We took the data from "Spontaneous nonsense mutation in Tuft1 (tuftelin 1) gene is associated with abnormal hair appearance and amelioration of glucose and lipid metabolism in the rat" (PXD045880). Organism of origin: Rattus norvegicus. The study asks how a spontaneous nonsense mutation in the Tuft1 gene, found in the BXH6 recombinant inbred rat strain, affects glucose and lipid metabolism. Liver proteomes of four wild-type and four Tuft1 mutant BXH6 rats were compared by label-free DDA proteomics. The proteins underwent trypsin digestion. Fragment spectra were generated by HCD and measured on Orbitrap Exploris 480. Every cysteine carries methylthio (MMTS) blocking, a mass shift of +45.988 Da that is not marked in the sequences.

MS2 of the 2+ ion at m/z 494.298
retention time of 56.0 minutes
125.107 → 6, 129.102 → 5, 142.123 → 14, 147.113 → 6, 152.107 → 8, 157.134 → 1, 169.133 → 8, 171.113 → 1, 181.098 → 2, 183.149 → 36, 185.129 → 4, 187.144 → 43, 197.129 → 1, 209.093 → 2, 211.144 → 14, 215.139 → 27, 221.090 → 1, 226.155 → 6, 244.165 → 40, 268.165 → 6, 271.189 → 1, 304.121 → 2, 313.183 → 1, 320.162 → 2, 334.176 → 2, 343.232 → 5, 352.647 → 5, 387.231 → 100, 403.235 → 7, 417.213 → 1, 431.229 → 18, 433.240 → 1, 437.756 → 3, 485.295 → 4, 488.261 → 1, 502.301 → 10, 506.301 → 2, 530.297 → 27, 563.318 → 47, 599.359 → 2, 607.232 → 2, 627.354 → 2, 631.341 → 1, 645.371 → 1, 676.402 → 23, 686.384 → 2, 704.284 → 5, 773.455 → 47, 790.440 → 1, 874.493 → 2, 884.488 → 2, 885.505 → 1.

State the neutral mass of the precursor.
986.581 Da, obtained as 2 × (m/z − 1.00728).

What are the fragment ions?
ion	m/z
y1	147.113
y2	244.165
y3	343.232
y4	506.301
y5	563.318
y6	676.402
y7	773.455
y7^2	387.231
y8^2	437.756
b2	215.139
y1-H2O	129.102
y2-H2O	226.155
b2-H2O	197.129
b6-H2O	627.354
a2	187.144
parent-H2O^2	485.295
int IG	171.113
int PI-CO	183.149
int PI	211.144
int GY	221.090
int PIG	268.165
int GYV	320.162
int IGY	334.176
int GYVP	417.213
int PIGY	431.229
int PIGYV	530.297

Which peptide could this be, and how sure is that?
LTPIGYVPK
Confidence: confident, 99%

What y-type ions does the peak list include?
y1, y2, y3, y4, y5, y6, y7 and y8.

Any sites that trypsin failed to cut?
None were missed.

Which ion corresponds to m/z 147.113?
Peak m/z 147.113 -> y1: the last residue (K), charge 1+.

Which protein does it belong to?
Phosphoenolpyruvate carboxykinase, cytosolic [GTP] (Pck1, P07379), residues 552 to 560.